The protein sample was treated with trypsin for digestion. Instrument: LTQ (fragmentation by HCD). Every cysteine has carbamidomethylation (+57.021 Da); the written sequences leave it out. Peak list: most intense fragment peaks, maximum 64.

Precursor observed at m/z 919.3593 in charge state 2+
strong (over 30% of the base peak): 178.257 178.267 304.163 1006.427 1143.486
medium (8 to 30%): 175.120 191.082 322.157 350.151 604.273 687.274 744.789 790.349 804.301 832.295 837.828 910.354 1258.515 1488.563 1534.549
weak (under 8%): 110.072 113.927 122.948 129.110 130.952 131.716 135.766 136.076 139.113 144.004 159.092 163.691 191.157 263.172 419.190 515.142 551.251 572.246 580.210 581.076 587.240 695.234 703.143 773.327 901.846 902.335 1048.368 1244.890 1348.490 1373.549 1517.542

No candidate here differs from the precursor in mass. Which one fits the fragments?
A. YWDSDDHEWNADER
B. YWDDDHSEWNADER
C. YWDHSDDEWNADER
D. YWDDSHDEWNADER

Result: B, YWDDDHSEWNADER. Matched b and y ion counts: 15 for A, 21 for B, 16 for C and 18 for D.

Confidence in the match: 99%
Peaks accounted for: {"y(1)": 175.120, "y(2)": 304.163, "y(3)": 419.190, "y(5)": 604.273, "y(6)": 790.349, "y(8)": 1006.427, "y(9)": 1143.486, "y(9)++": 572.246, "y(10)": 1258.515, "y(11)": 1373.549, "y(11)++": 687.274, "y(12)": 1488.563, "y(12)++": 744.789, "y(13)++": 837.828, "b(2)": 350.151, "b(4)": 580.210, "b(5)": 695.234, "b(6)": 832.295, "b(8)": 1048.368, "b(10)": 1348.490, "b(12)": 1534.549, "y(5)-NH3": 587.240, "y(6)-NH3": 773.327, "b(12)-NH3": 1517.542, "a(2)": 322.157, "a(6)": 804.301, "precursor-H2O++": 910.354, "Imm-H": 110.072, "Imm-Y": 136.076, "Imm-W": 159.092}